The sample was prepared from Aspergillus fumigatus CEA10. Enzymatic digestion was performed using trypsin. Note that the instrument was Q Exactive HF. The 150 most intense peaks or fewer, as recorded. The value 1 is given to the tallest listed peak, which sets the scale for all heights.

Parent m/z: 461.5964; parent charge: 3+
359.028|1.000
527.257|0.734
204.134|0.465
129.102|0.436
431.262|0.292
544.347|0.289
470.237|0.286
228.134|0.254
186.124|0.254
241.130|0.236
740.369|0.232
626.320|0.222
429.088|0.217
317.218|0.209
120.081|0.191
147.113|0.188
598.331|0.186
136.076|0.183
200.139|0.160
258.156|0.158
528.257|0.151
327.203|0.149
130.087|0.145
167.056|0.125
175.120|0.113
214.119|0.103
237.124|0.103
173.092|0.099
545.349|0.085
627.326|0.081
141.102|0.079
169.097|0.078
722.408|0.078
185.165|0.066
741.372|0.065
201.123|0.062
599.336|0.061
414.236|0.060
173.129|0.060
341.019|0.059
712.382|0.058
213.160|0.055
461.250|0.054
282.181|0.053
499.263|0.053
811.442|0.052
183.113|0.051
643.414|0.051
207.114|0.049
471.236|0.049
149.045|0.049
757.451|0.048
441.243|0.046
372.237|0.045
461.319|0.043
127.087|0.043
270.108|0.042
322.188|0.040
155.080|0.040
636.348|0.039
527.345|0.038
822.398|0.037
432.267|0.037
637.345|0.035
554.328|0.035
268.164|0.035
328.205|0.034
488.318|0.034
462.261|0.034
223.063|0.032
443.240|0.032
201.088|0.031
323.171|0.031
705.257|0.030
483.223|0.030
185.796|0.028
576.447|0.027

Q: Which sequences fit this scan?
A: TRPDGVNVINIGK [firm]

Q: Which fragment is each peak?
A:
527.257 b5
204.134 y2
129.102 y1-H2O
431.262 y4
544.347 y5
470.237 b4
228.134 internal IN
186.124 y2-H2O
241.130 b2-NH3
740.369 b7
626.320 b6
317.218 y3
147.113 y1
598.331 a6
200.139 internal IN-CO
258.156 b2
528.257 b5 13C
327.203 internal NVI
130.087 y1-NH3
214.119 internal VN
545.349 y5 13C
627.326 b6 13C
185.165 internal VI-CO
741.372 b7 13C
599.336 a6 13C
414.236 y4-NH3
213.160 internal VI
499.263 a5
643.414 y6
471.236 b4 13C
757.451 y7
441.243 internal NVIN
270.108 internal PDG
432.267 y4 13C
328.205 internal NVI 13C
483.223 internal PDGVN

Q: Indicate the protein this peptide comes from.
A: Small ribosomal subunit protein uS2 (rps0, Q4WYK1), residues 43 to 55.